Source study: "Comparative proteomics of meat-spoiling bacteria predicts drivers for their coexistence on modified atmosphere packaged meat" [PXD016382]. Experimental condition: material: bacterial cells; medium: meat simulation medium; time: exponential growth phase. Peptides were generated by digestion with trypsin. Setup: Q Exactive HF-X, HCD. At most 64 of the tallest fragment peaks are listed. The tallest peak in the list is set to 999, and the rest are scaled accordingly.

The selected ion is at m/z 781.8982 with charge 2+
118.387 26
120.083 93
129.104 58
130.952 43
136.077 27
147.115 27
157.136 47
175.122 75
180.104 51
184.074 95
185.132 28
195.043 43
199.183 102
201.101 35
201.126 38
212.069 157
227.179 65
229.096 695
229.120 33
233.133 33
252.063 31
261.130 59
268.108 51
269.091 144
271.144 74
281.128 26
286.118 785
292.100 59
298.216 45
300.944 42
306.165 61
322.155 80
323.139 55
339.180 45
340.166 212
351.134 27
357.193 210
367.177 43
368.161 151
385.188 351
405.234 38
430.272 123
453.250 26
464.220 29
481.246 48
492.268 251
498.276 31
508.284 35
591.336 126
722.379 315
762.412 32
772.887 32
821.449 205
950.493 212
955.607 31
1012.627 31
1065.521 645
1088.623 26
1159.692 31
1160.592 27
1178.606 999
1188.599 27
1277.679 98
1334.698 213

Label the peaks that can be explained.
175.122 is y1 +R, 306.165 is y2 +M, 405.234 is y3 +V, 492.268 is y4 +S, 591.336 is y5 +V, 722.379 is y6 +M, 821.449 is y7 +V, 950.493 is y8 +E, 1065.521 is y9 +D, 1178.606 is y10 +I, 1277.679 is y11 +V, 1334.698 is y12 +G, 229.096 is b2 +NN, 286.118 is b3 +G, 385.188 is b4 +V, 498.276 is b5 +I, 1160.592 is y10-H2O, 212.069 is b2-NH3, 268.108 is b3-H2O, 269.091 is b3-NH3, 367.177 is b4-H2O, 368.161 is b4-NH3, 481.246 is b5-NH3, 201.101 is a2, 357.193 is a4, 772.887 is p-H2O(2+), 201.126 is internal-ID-CO, 229.120 is internal-ID, 271.144 is internal-NGV

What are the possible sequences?
NNGVIDEVMVSVMR
Conf.: very strong

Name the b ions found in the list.
b2, b3, b4 and b5.